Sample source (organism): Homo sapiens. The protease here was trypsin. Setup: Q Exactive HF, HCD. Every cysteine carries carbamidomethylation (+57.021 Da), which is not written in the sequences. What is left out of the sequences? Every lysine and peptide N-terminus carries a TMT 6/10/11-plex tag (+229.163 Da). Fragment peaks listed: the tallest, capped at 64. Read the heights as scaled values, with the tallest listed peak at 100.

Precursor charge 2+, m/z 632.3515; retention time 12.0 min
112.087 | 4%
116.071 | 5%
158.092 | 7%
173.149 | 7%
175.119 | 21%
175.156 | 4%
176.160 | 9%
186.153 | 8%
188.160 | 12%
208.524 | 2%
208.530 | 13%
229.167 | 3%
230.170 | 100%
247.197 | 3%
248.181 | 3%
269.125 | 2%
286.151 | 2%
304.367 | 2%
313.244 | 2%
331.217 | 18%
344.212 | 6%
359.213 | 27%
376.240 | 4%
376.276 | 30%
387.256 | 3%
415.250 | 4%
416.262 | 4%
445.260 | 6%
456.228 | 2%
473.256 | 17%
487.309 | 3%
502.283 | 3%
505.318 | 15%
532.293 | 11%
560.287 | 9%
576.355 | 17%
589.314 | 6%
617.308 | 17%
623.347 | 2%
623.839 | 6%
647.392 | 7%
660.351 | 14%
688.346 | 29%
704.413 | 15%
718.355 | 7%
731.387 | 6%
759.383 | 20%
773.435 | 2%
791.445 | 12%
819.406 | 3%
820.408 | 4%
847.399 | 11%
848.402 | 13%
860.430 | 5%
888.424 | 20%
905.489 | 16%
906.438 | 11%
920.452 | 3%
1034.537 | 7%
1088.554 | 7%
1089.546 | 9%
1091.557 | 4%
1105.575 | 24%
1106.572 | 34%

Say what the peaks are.
y1 (376.276), y2 (505.318), y3 (576.355), y4 (647.392), y5 (704.413), y6 (791.445), y7 (905.489), b1 (359.213), b2 (473.256), b3 (560.287), b4 (617.308), b5 (688.346), b6 (759.383), b7 (888.424), y2-H2O (487.309), y6-H2O (773.435), b2-NH3 (456.228), a1 (331.217), a2 (445.260), a3 (532.293), a4 (589.314), a5 (660.351), a6 (731.387), a7 (860.430), prec-H2O(2+) (623.347), prec-NH3(2+) (623.839), tag ion (230.170)

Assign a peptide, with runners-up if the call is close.
ENSGAAEK
Est. probability: 99%

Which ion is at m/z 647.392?
m/z 647.392 is y4: the last 4 residues (AAEK), charge 1+.

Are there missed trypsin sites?
No missed sites.